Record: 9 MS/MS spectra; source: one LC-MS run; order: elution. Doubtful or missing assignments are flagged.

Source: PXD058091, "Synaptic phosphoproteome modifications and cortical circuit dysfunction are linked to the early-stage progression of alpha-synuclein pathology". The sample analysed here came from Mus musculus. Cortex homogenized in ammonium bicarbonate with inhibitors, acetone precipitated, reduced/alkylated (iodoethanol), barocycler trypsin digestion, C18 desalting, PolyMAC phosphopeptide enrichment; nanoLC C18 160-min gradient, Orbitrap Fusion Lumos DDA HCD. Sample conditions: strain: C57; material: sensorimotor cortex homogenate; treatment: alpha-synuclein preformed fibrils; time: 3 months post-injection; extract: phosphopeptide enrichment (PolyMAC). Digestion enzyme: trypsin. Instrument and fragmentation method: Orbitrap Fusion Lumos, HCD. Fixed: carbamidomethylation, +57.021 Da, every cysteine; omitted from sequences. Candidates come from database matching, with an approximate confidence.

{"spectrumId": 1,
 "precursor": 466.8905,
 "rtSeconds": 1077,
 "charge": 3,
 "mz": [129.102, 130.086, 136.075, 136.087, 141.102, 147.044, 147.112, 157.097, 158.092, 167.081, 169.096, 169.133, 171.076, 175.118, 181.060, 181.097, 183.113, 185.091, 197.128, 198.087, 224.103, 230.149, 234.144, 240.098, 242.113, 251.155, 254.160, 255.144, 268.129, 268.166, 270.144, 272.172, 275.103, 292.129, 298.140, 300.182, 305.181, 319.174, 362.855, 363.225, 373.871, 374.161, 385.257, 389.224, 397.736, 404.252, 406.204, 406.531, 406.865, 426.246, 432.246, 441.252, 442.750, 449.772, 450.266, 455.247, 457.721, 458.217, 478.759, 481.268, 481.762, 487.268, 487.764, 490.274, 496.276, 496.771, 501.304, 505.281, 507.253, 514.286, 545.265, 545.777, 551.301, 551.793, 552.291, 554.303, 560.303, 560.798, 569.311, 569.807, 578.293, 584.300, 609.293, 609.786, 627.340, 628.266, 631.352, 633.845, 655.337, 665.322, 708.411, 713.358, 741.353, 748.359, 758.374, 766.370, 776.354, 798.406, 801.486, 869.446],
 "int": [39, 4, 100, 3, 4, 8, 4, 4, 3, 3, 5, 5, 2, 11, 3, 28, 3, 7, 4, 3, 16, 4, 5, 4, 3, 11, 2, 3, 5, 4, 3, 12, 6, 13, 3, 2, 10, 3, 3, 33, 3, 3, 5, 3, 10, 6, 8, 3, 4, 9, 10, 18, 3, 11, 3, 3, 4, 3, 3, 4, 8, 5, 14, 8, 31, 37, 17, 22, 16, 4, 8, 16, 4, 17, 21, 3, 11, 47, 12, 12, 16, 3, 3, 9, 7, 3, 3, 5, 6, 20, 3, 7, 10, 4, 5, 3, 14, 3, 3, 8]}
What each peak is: 175.118 [y1], 272.172 [y2], 385.257 [y3], 363.225 [y6++], 292.129 [b2], 158.092 [y1-NH3], 254.160 [y2-H2O], 255.144 [y2-NH3], 708.411 [y6-NH3], 397.736 [y7-H3PO4++], 441.252 [y8-H3PO4++], 505.281 [y9-H3PO4++], 545.265 [y9-H2O++], 569.311 [y10-H3PO4++], 609.293 [y10-H2O++], 609.786 [y10-NH3++], 275.103 [b2-NH3], 136.075 [Imm-Y], 569.807 [y10-H3PO4++ isotope]
Candidates: {"YQQSS[Phospho]PSRLPR": "highly likely"}
Modified residues: phosphorylation on S5
Formula: C56H92N19O21P
Explained intensity: 30%
Observed mass: 1397.650 Da

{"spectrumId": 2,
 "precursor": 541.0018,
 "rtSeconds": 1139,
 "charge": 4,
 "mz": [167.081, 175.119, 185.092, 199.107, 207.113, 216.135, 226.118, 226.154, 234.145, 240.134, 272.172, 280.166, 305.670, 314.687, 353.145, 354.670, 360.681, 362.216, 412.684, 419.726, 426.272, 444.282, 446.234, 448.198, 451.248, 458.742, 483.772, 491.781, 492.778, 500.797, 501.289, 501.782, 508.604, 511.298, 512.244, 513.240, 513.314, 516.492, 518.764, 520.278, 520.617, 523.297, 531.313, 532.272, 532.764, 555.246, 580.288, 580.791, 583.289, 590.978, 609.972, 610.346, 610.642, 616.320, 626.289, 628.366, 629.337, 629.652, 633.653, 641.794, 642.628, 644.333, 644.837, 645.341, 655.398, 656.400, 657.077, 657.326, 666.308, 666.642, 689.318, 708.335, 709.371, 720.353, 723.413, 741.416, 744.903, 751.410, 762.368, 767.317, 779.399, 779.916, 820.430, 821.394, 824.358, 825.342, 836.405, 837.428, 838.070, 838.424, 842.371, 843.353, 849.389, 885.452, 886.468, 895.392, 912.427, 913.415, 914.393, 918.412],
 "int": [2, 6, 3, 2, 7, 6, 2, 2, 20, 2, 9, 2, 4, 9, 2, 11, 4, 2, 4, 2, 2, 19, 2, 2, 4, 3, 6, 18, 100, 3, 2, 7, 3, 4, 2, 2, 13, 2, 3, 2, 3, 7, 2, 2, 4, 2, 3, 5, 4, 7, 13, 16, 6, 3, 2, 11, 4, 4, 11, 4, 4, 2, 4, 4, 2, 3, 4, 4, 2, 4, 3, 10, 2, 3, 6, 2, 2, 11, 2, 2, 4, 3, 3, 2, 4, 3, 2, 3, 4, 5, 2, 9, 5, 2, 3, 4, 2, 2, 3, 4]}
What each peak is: 175.119 [y1], 272.172 [y2], 446.234 [y4], 583.289 [y5], 666.308 [y12++], 821.394 [y15++], 657.326 [y12-H2O++], 516.492 [parent-H3PO4++++]
Candidates: {"GPTPS[Phospho]PVNEQSSAFVHSSPR": "about even", "GPT[Phospho]PSPVNEQSSAFVHSSPR": "less likely"}
Observed mass: 2159.978 Da

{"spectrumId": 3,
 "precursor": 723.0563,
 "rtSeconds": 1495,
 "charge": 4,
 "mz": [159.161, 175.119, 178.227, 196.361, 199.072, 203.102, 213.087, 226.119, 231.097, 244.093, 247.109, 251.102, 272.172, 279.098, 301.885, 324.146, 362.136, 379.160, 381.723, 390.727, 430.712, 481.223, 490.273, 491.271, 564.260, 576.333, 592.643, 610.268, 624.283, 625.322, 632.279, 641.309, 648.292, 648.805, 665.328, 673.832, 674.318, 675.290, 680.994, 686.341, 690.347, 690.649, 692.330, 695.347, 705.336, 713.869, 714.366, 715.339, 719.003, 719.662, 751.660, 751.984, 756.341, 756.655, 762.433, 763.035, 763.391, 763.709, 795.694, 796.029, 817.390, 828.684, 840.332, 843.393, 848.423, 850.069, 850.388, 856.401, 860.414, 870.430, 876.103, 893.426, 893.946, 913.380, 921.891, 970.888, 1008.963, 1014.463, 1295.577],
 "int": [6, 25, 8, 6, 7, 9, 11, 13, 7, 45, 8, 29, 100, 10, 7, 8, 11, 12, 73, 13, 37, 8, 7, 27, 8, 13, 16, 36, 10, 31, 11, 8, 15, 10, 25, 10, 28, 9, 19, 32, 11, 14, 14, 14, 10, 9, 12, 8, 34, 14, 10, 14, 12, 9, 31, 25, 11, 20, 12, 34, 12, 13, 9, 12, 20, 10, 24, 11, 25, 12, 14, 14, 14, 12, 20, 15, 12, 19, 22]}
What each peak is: 175.119 [y1], 272.172 [y2], 692.330 [y5], 860.414 [y7], 430.712 [y7++], 751.660 [y20+++], 244.093 [b3], 674.318 [y5-H2O], 675.290 [y5-NH3], 762.433 [y7-H3PO4], 843.393 [y7-NH3], 381.723 [y7-H3PO4++]
Candidates: {"GADYTEPDS[Phospho]PREPPGGAHDPAPRS[Phospho]PR": "about even", "GADYT[Phospho]EPDSPREPPGGAHDPAPRS[Phospho]PR": "less likely"}
Observed mass: 2888.196 Da

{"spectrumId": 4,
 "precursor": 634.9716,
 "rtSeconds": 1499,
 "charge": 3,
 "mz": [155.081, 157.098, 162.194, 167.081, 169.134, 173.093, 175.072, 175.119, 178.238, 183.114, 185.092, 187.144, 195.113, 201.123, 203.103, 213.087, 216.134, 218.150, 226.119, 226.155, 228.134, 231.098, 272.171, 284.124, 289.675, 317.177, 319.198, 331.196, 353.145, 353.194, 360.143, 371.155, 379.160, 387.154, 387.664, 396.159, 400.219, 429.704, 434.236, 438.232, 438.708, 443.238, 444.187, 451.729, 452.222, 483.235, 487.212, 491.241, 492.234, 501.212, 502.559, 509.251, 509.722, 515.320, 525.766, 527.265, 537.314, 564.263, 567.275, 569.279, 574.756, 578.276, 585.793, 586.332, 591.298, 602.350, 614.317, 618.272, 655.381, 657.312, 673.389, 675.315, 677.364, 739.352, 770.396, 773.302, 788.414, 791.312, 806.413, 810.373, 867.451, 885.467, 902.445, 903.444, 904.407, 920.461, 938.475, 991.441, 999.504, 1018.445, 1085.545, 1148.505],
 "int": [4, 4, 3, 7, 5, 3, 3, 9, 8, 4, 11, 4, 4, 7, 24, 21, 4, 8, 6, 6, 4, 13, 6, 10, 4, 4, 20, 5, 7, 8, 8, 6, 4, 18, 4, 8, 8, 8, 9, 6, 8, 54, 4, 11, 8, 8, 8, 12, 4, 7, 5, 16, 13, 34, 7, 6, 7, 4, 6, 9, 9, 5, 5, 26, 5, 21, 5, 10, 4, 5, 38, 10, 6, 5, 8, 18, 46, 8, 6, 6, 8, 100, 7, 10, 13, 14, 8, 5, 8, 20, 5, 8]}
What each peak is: 218.150 [y2], 319.198 [y3], 515.320 [y5], 602.350 [y6], 673.389 [y7], 788.414 [y8], 885.467 [y9], 443.238 [y9++], 999.504 [y10], 216.134 [b2], 353.194 [b3], 791.312 [b7], 396.159 [b7++], 1018.445 [b9], 509.722 [b9++], 201.123 [y2-NH3], 655.381 [y7-H2O], 867.451 [y9-H2O], 434.236 [y9-H2O++], 509.251 [b5-H3PO4], 773.302 [b7-H2O], 387.154 [b7-H2O++], 806.413 [b8-H3PO4], 444.187 [b8-NH3++], 920.461 [b9-H3PO4], 501.212 [b9-NH3++], 155.081 [internal TA-H2O], 157.098 [internal PS-CO], 167.081 [internal PS-H2O], 173.093 [internal TA], 185.092 [internal PS], 213.087 [internal PD], 228.134 [internal LN], 284.124 [internal PDA], 371.155 [internal PDAS], 567.275 [internal PDASPV]
Candidates: {"KSHSS[Phospho]PSLNPDASPVTAK": "more likely than not", "KSHS[Phospho]SPSLNPDASPVTAK": "less likely"}
Observed mass: 1901.893 Da

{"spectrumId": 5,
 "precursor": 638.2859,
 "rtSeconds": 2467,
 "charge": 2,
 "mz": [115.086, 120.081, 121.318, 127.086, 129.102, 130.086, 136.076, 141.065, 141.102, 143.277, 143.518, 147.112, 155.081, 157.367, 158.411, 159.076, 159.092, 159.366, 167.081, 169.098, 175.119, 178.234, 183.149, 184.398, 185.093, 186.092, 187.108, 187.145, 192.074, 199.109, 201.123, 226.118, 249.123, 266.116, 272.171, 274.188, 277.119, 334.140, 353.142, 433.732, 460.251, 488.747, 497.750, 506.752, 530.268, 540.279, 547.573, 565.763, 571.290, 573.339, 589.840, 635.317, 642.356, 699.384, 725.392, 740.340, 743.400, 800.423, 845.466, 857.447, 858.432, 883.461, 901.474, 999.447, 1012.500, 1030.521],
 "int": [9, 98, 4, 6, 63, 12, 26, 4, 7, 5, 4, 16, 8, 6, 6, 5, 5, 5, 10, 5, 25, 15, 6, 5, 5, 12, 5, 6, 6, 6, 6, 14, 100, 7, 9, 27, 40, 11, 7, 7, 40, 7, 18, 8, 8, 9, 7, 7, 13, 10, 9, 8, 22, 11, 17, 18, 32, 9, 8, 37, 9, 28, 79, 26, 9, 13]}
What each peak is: 175.119 [y1], 274.188 [y2], 460.251 [y4], 573.339 [y5], 740.340 [y6], 999.447 [y9], 277.119 [b2], 334.140 [b3], 642.356 [y6-H3PO4], 743.400 [y7-H3PO4], 901.474 [y9-H3PO4], 1030.521 [y10-H3PO4], 249.123 [a2], 141.065 [internal GT-H2O], 159.076 [internal GT], 120.081 [Imm-F]
Candidates: {"FEGTTS[Phospho]LGEVR": "almost certain"}
Modified residues: phosphorylation on S6
Formula: C51H83N14O22P
Explained intensity: 51%
Observed mass: 1274.557 Da

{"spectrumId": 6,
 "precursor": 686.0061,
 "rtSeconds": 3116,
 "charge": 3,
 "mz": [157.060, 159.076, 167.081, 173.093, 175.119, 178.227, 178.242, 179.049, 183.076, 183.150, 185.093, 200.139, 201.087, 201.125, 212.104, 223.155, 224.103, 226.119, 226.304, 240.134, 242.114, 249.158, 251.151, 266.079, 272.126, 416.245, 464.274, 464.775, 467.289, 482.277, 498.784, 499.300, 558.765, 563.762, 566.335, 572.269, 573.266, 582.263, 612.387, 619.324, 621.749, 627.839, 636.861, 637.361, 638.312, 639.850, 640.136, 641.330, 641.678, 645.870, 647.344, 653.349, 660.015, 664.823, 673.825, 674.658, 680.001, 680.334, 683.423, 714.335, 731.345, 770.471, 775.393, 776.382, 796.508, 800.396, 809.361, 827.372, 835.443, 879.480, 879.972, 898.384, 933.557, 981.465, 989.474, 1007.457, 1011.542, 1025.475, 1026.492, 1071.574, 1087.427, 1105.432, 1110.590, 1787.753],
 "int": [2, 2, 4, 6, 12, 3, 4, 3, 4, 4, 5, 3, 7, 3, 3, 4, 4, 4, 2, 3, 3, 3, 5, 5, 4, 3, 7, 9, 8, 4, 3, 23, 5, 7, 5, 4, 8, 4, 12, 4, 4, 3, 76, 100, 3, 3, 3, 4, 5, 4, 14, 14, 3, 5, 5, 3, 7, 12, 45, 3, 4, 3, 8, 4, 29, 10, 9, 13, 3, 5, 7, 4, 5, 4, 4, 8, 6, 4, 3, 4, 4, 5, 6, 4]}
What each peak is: 175.119 [y1], 499.300 [y4], 612.387 [y5], 683.423 [y6], 796.508 [y7], 933.557 [y8], 467.289 [y8++], 566.335 [y10++], 201.087 [b2], 272.126 [b3], 482.277 [y4-NH3], 641.330 [y11-NH3++], 879.480 [y16-H3PO4++], 183.076 [b2-H2O], 827.372 [b8-H3PO4], 1025.475 [b10-H3PO4], 1105.432 [b10-H2O], 621.749 [b11-H2O++], 638.312 [b12-H3PO4++], 673.825 [b13-H3PO4++], 173.093 [a2], 653.349 [parent-H3PO4+++], 680.001 [parent-H2O+++], 680.334 [parent-NH3+++]
Candidates: {"EAAENRSS[Phospho]PTHLALPNIR": "more likely than not", "EAAENRS[Phospho]SPTHLALPNIR": "less likely"}
Observed mass: 2054.996 Da

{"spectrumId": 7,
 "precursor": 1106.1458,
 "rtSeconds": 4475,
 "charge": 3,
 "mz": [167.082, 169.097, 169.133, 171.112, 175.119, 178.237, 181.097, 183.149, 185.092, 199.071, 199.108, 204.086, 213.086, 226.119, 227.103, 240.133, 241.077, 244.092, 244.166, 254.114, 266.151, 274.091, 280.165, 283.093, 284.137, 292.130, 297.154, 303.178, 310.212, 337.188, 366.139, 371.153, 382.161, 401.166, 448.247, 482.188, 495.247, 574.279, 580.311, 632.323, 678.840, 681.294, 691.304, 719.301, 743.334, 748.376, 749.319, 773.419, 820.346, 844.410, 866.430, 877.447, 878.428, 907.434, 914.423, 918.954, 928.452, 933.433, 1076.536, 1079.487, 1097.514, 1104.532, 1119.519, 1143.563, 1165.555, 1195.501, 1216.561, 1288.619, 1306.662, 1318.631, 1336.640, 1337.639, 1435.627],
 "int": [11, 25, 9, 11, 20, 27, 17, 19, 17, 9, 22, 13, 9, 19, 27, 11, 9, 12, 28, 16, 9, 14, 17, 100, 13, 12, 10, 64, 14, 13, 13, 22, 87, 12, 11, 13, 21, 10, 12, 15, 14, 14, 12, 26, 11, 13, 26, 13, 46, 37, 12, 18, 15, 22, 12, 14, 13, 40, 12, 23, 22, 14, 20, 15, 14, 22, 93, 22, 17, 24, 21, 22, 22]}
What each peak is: 175.119 [y1], 303.178 [y2], 719.301 [y6], 820.346 [y7], 933.433 [y8], 1119.519 [y9], 1216.561 [y10], 213.086 [b2-H3PO4], 748.376 [b7-H3PO4], 877.447 [b8-H3PO4], 1288.619 [b12-H3PO4], 310.212 [internal PLV]
Candidates: {"ET[Phospho]PEPLVEEGPQSPEGESQPWLTDDADQR": "more likely than not", "ETPEPLVEEGPQS[Phospho]PEGESQPWLTDDADQR": "less likely", "ETPEPLVEEGPQSPEGES[Phospho]QPWLTDDADQR": "less likely"}
Observed mass: 3315.416 Da

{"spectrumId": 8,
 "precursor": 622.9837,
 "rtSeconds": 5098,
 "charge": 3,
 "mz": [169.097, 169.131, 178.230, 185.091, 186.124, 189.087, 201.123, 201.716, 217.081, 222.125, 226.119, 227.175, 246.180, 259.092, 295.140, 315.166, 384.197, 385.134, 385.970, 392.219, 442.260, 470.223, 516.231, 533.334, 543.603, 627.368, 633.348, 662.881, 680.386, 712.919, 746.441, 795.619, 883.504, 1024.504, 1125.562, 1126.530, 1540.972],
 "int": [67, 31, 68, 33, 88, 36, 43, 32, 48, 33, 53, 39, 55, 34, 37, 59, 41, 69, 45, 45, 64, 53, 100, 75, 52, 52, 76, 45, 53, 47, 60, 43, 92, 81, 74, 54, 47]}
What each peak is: 246.180 [y2], 533.334 [y5], 680.386 [y6], 1024.504 [y9], 1125.562 [y10], 516.231 [b5], 385.134 [b4-H2O]
Candidates: {"EASDIILTDDNFSSIVK": "highly likely"}
Modified residues: none
Formula: C81H131N19O31
Explained intensity: 25%
Observed mass: 1865.929 Da

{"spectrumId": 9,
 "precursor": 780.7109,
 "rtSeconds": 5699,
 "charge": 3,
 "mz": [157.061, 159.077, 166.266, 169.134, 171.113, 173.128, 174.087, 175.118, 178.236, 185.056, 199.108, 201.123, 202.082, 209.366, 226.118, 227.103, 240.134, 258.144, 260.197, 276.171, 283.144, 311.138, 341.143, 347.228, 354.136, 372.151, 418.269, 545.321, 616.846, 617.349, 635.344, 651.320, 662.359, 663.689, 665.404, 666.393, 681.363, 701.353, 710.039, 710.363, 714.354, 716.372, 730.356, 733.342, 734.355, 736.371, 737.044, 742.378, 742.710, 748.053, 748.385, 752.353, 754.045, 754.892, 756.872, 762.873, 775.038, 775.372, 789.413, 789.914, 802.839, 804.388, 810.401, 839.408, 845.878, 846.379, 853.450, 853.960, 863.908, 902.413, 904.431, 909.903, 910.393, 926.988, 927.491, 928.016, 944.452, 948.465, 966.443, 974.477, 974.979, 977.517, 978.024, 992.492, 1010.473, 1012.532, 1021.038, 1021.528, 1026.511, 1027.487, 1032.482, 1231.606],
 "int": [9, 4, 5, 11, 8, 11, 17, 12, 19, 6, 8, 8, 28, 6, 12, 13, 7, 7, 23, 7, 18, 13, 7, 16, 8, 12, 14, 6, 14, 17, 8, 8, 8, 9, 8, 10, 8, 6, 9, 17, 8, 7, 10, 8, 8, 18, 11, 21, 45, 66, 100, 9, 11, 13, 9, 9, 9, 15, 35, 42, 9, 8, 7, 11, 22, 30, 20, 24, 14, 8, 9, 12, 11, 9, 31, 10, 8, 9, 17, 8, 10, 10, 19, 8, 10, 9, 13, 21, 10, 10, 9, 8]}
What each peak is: 260.197 [y2], 347.228 [y3], 418.269 [y4], 616.846 [y11++], 681.363 [y12++], 754.892 [y13++], 1026.511 [y17++], 202.082 [b2], 201.123 [y4-NH3++], 789.413 [y14-H3PO4++], 853.450 [y15-H3PO4++], 926.988 [y16-H3PO4++], 977.517 [y17-H3PO4++], 1021.038 [y18-H3PO4++], 185.056 [b2-NH3], 372.151 [b4-H2O], 734.355 [b7-H3PO4], 1010.473 [b9-H3PO4], 802.839 [b13-NH3++], 948.465 [b17-H3PO4++], 174.087 [a2], 748.053 [parent-H3PO4+++], 775.038 [parent-NH3+++], 240.134 [internal VAS-H2O], 258.144 [internal VAS], 617.349 [y11++ isotope], 748.385 [parent-H3PO4+++ isotope], 775.372 [parent-NH3+++ isotope], 789.914 [y14-H3PO4++ isotope], 978.024 [y17-H3PO4++ isotope]
Candidates: {"NSSTFKS[Phospho]FEERVETTVASLK": "highly likely"}
Modified residues: phosphorylation on S7
Formula: C98H159N26O38P
Explained intensity: 44%
Observed mass: 2339.111 Da